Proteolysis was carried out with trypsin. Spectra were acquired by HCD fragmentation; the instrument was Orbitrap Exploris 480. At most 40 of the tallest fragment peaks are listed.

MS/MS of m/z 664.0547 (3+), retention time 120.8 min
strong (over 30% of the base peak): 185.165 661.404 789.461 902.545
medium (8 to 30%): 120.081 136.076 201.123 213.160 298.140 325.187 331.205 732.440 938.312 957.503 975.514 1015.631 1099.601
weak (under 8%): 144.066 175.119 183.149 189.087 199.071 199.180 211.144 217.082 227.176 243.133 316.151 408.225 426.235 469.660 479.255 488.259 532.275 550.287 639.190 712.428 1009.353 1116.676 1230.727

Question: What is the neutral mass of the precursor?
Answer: 1989.142 Da, where the mass equals 3 times (m/z − 1.00728).

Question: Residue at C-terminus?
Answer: Residue: arginine (R).

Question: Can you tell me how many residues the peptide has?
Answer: The peptide has 18 residues.

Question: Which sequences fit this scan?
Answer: VLSSYPINTLLGAPLIYR
Confidence: 0.99

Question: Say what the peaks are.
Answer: y1 175.119 | y5 661.404 | y5^2+ 331.205 | y6 732.440 | y7 789.461 | y8 902.545 | y9 1015.631 | y10 1116.676 | y11 1230.727 | b2 213.160 | b5 550.287 | b9 975.514 | b5-H2O 532.275 | b9-H2O 957.503 | a2 185.165 | int PI-CO 183.149 | int LL-CO 199.180 | int LS 201.123 | int PI 211.144 | int LL 227.176 | int PIN 325.187 | int PINT 426.235 | imm(Y) 136.076

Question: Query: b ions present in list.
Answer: b2, b5 and b9.

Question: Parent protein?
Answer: Acyl-coenzyme A synthetase ACSM2, mitochondrial (Acsm2, O70490), residues 299 to 316 (not unique: other genes encoding it, 1).

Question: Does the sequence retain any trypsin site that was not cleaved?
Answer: None.

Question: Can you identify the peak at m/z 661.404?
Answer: m/z 661.404 is labelled y5, which refers to the last 5 residues (PLIYR), charge 1+.